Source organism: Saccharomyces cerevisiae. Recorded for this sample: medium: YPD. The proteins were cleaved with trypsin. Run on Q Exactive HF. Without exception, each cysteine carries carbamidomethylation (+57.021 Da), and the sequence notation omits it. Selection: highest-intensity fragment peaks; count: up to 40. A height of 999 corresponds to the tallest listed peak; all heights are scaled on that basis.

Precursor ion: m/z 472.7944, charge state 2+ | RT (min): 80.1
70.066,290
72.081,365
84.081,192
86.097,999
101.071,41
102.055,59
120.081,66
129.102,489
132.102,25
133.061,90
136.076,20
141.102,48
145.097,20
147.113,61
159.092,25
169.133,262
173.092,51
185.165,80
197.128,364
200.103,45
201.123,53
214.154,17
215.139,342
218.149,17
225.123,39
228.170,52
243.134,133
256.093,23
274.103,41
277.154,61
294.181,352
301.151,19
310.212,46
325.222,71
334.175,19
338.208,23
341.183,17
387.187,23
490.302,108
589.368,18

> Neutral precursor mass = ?
943.574 Da, calculated as (m/z − 1.00728) × 2.

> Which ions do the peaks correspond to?
y2 = 294.181 | y4 = 490.302 | y5 = 589.368 | b2 = 243.134 | y2-NH3 = 277.154 | b2-H2O = 225.123 | b3-H2O = 338.208 | a1 = 102.055 | a2 = 215.139 | internal VP-CO = 169.133 | internal VP = 197.128 | internal VK = 228.170 | internal IVP = 310.212 | internal PVK = 325.222 | immonium P = 70.066 | immonium V = 72.081 | immonium K-NH3 = 84.081 | immonium L/I = 86.097 | immonium F = 120.081

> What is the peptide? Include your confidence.
ELIVPVKF, 95%

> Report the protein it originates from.
Protein SCP160 (SCP160, P06105), residues 716 to 723.